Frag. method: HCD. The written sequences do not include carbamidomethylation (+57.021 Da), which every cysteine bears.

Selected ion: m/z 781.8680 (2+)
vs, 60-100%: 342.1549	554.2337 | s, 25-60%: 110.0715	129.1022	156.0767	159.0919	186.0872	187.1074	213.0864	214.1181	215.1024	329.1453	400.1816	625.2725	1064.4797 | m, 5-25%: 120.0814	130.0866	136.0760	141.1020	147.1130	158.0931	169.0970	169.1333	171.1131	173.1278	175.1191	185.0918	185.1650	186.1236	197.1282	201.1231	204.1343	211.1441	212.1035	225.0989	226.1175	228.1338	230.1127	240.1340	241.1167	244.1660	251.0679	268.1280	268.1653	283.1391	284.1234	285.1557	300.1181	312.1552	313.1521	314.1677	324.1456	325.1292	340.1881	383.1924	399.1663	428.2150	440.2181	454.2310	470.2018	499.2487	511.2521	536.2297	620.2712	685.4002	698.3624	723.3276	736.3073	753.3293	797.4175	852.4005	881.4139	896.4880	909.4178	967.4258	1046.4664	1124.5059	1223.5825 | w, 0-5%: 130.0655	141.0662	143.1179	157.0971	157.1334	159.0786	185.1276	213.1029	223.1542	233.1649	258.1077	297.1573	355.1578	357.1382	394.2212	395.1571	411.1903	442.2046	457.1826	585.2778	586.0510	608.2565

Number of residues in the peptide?
Peptide length = 14 residues.

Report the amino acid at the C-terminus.
H (histidine).

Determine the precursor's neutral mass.
1561.721 Da = 2 × (m/z − 1.00728).

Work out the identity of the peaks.
110.0715 immonium H, 156.0767 y1, 159.0919 immonium W, 187.1074 a2, 215.1024 b2, 283.1391 NAP internal, 284.1234 APD internal, 285.1557 VNA internal, 297.1573 QAP internal, 312.1552 PDV internal, 314.1677 b3, 324.1456 y2-H2O, 329.1453 DVN internal, 342.1549 y2, 383.1924 APDV internal, 399.1663 PDW internal, 400.1816 DVNA internal, 411.1903 b4-NH3, 428.2150 b4, 457.1826 y3, 470.2018 APDW internal, 499.2487 b5, 511.2521 PDVQA internal, 536.2297 y4-H2O, 554.2337 y4, 625.2725 y5, 723.3276 y13-H2O²⁺, 736.3073 y6-NH3, 753.3293 y6, 852.4005 y7, 967.4258 y8, 1046.4664 y9-H2O, 1064.4797 y9

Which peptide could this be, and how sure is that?
VDVNAPDVQAPDWH, 0.99